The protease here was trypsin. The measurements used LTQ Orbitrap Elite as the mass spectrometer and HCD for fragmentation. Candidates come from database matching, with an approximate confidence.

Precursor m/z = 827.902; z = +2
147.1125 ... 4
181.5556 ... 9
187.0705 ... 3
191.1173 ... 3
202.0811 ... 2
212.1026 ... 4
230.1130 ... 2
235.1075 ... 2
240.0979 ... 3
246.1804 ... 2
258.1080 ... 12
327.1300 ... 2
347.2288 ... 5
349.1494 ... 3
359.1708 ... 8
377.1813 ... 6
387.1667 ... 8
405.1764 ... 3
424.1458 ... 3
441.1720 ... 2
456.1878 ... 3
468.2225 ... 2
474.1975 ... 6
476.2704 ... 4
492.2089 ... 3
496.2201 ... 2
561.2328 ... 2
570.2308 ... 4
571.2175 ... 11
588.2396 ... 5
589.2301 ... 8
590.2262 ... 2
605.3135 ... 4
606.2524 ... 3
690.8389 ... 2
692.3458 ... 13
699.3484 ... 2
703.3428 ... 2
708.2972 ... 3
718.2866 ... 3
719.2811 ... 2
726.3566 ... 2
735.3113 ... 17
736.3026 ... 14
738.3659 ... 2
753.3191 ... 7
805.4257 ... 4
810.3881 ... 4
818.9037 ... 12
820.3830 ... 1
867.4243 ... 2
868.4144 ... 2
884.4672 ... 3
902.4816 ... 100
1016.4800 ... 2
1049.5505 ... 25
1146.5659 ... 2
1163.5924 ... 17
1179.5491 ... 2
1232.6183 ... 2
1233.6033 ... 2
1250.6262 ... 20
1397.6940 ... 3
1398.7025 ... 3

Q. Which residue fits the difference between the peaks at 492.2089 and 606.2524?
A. The two peaks differ by 114.0435; this matches asparagine (N), residue mass 114.0429.

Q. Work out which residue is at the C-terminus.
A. Lysine, i.e. K.

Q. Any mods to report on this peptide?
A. None.

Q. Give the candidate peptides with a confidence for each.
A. EGAFSNFPISEETVK - almost certain, 99%

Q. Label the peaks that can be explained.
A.
147.1125 y1
187.0705 b2
202.0811 internal SN
230.1130 a3
235.1075 internal FS
240.0979 b3-H2O
246.1804 y2
258.1080 b3
347.2288 y3
349.1494 internal FSN
359.1708 internal NFP
377.1813 a4
387.1667 b4-H2O
405.1764 b4
474.1975 b5-H2O
476.2704 y4
492.2089 b5
496.2201 internal FSNF
588.2396 b6-H2O
589.2301 b6-NH3
605.3135 y5
606.2524 b6
690.8389 y12-NH3++
692.3458 y6
699.3484 y12++
726.3566 y13-NH3++
735.3113 b7-H2O
753.3191 b7
805.4257 y7
884.4672 y8-H2O
902.4816 y8
1049.5505 y9
1146.5659 y10-NH3
1163.5924 y10
1232.6183 y11-H2O
1233.6033 y11-NH3
1250.6262 y11
1397.6940 y12
1398.7025 y12 13C

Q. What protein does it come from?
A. Nucleolar RNA helicase 2 (Ddx21, Q9JIK5), residues 257 to 271.